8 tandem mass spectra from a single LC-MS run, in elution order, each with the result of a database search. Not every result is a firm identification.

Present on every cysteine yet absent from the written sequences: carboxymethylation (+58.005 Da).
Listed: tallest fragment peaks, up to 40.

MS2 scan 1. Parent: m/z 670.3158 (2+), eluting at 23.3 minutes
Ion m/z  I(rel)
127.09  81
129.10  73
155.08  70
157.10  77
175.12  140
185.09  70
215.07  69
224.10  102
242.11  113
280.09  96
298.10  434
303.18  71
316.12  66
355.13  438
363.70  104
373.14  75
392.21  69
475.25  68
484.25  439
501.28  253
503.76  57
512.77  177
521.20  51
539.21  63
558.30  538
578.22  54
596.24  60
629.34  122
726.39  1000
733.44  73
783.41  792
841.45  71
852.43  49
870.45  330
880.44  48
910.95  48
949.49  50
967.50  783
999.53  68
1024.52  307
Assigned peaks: 175.12: y1, 303.18: y3, 501.28: y5, 558.30: y6, 629.34: y7, 726.39: y8, 363.70: y8^2, 783.41: y9, 392.21: y9^2, 870.45: y10, 967.50: y11, 484.25: y11^2, 1024.52: y12, 512.77: y12^2, 215.07: b2, 316.12: b3, 373.14: b4, 852.43: y10-18, 949.49: y11-18, 475.25: y11-18^2, 503.76: y12-18^2, 298.10: b3-18, 355.13: b4-18, 539.21: b6-18, 596.24: b7-18, 127.09: int GP-28, 155.08: int GP, 157.10: int PS-28, 185.09: int PS, 224.10: int GPS-18, 242.11: int GPS
Plausible peptides:
* [+27.9949]-GETGPSGPAGPTGAR, 90%
Modifications: formylation on the N-terminus
Error: +0.5 ppm
Residues whose order the peaks leave open: G1-E2, P11-T12, G13-A14

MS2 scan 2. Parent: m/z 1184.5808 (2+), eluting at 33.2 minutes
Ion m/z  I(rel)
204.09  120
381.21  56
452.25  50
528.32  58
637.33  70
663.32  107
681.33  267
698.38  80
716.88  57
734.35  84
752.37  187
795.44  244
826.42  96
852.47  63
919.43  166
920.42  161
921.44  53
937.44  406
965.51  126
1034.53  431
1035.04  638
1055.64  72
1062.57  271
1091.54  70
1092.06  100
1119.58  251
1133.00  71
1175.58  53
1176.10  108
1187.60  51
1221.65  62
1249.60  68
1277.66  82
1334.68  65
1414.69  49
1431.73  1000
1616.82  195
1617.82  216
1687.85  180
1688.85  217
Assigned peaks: 528.32: y5, 698.38: y7, 795.44: y8, 852.47: y9, 965.51: y10, 1062.57: y11, 1119.58: y12, 1277.66: y14, 1334.68: y15, 1431.73: y16, 1616.82: y18, 1687.85: y19, 1034.53: y23^2, 681.33: b8, 752.37: b9, 937.44: b11, 1249.60: b15, 1414.69: y16-17, 663.32: b8-18, 734.35: b9-18, 919.43: b11-18, 920.42: b11-17, 1175.58: prec-18^2, 381.21: int PP[+15.9949]GI, 452.25: int PP[+15.9949]GIA, 1035.04: y23^2+i, 1617.82: y18+i, 1688.85: y19+i
Plausible peptides:
* GEGGPP[+15.9949]GIAGQPGGTGPP[+15.9949]GPP[+15.9949]GPQGVK, 70%

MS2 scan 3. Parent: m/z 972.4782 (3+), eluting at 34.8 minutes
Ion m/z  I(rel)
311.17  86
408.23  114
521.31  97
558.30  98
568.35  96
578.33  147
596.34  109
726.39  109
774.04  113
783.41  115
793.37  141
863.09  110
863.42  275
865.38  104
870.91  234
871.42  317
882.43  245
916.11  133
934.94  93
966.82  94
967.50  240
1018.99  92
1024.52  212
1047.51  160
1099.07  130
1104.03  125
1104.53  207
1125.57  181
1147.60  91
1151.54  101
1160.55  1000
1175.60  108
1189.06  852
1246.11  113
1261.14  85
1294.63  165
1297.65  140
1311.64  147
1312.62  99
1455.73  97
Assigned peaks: 558.30: y6, 726.39: y8, 783.41: y9, 967.50: y11, 1024.52: y12, 1125.57: y13, 1311.64: y15, 1018.99: y23^2, 1047.51: y24^2, 1104.03: y25^2, 1160.55: y26^2, 1189.06: y27^2, 596.34: b7, 1151.54: y26-18^2, 311.17: b4-18, 408.23: b5-18, 521.31: b6-18, 578.33: b7-18, 568.35: a7, 966.82: prec-17^3, 1104.53: y25^2+i
Plausible peptides:
* GLTGPIGP[+15.9949]P[+15.9949]GP[+15.9949]AGAP[+15.9949]GDKGETGPSGPAGPTGAR, 35%

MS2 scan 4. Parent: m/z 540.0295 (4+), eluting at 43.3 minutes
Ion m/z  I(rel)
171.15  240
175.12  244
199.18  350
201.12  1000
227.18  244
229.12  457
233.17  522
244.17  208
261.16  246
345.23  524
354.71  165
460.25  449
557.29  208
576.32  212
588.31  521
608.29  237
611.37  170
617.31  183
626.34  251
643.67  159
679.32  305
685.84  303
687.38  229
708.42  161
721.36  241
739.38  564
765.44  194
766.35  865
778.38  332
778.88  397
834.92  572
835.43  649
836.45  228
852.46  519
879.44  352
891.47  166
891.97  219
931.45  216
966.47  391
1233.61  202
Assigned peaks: 175.12: y1, 345.23: y3, 460.25: y4, 588.31: y5, 687.38: y6, 931.45: y8, 1233.61: y11, 617.31: y11^2, 685.84: y12^2, 721.36: y13^2, 778.38: y14^2, 834.92: y15^2, 891.47: y16^2, 643.67: y17^3, 229.12: b2, 201.12: a2, 199.18: int LL-28, 227.18: int LL, 233.17: int FL-28, 261.16: int FL, 778.88: y14^2+i, 835.43: y15^2+i, 891.97: y16^2+i
Plausible peptides:
* VEFLLNAHSSKDEVQN[+0.9840]AVR, 99%
Modifications: deamidation on N16
Error: +1.2 ppm
Residues whose order the peaks leave open: V1-E2, S9-K11, D12-E13, A17-V18

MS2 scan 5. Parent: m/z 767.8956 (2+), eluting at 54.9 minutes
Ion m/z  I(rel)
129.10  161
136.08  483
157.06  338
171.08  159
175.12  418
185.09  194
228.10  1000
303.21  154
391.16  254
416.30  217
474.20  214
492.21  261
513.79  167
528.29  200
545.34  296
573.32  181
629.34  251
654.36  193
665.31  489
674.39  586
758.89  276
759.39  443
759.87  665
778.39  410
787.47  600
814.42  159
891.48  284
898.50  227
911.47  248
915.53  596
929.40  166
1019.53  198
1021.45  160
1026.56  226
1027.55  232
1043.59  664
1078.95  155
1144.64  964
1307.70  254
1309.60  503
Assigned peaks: 175.12: y1, 303.21: y2, 416.30: y3, 545.34: y4, 674.39: y5, 787.47: y6, 915.53: y7, 1043.59: y8, 1144.64: y9, 1307.70: y10, 654.36: y10^2, 157.06: b1, 228.10: b2, 391.16: b3, 492.21: b4, 898.50: y7-17, 1026.56: y8-17, 513.79: y8-17^2, 474.20: b4-18, 758.89: prec-18^2, 136.08: Y immonium, 759.39: prec-18^2+i
Plausible peptides:
* [+27.9949]-QAYTQQIEELKR, 90%
Modifications: formylation on the N-terminus
Error: -1.4 ppm
Residues whose order the peaks leave open: none

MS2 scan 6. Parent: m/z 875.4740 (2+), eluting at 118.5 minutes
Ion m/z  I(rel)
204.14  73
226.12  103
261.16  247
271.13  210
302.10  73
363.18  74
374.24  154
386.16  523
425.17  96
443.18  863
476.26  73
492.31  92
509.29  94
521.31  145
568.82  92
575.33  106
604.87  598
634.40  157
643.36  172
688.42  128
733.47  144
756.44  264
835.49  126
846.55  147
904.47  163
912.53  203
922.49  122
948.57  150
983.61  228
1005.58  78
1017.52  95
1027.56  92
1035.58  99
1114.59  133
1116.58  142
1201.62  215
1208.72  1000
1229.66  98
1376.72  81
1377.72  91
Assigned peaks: 204.14: y2, 261.16: y3, 374.24: y4, 521.31: y5, 634.40: y6, 733.47: y7, 846.55: y8, 983.61: y9, 492.31: y9^2, 1208.72: y11, 604.87: y11^2, 271.13: b2, 386.16: b3, 443.18: b4, 1116.58: b10, 1229.66: b11, 425.17: b4-18, 226.12: int PQ, 302.10: int EDG, 363.18: int PQH, 476.26: int PQHL, 575.33: int PQHLV, 688.42: int PQHLVL
Plausible peptides:
* [+27.9949]-IEDGVPQHLVLFLGGK, 90%
Modifications: formylation on the N-terminus
Error: -7.2 ppm
Residues whose order the peaks leave open: I1-E2, P6-Q7, G15-K16

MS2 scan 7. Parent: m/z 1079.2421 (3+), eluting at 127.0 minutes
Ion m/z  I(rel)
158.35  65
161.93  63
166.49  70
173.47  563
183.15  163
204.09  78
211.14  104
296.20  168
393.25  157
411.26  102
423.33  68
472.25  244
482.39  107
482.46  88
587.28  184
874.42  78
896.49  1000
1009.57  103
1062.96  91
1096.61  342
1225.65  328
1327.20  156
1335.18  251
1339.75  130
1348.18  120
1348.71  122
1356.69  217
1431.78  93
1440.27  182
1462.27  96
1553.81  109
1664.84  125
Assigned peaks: 472.25: y4, 587.28: y5, 896.49: y8, 1009.57: y9, 1096.61: y10, 1225.65: y11, 1553.81: y14, 1356.69: y24^2, 411.26: b4, 1664.84: y15-18, 1348.18: y24-17^2, 296.20: b3-18, 393.25: b4-18, 183.15: int LP-28, 211.14: int LP
Plausible peptides:
* ISLPLPN[+0.9840]FSSLNLRETNLESLPLVDTHSK, 40%
* ISLPLPNFSSLN[+0.9840]LRETNLESLPLVDTHSK, 30%
* ISLPLPNFSSLNLRETN[+0.9840]LESLPLVDTHSK, 20%

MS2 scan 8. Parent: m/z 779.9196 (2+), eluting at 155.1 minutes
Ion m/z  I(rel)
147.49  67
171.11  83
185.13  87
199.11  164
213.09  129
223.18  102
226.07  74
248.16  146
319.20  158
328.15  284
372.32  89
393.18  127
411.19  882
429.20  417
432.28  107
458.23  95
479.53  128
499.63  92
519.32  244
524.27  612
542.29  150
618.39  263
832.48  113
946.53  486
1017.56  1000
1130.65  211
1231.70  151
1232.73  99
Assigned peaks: 248.16: y2, 319.20: y3, 432.28: y4, 519.32: y5, 618.39: y6, 832.48: y8, 946.53: y9, 1017.56: y10, 1130.65: y11, 1231.70: y12, 199.11: b2, 328.15: b3, 429.20: b4, 542.29: b5, 411.19: b4-18, 524.27: b5-18, 171.11: a2, 185.13: int IA
Plausible peptides:
* [+27.9949]-GLETIANDVVSLATK, 90%
Modifications: formylation on the N-terminus
Error: -0.2 ppm
Residues whose order the peaks leave open: G1-L2, D8-V9, T14-K15

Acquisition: organism=Sus scrofa. The sample: material: vocal fold; treatment: decellularized. The enzyme used for digestion was trypsin. These spectra were measured on Orbitrap Fusion.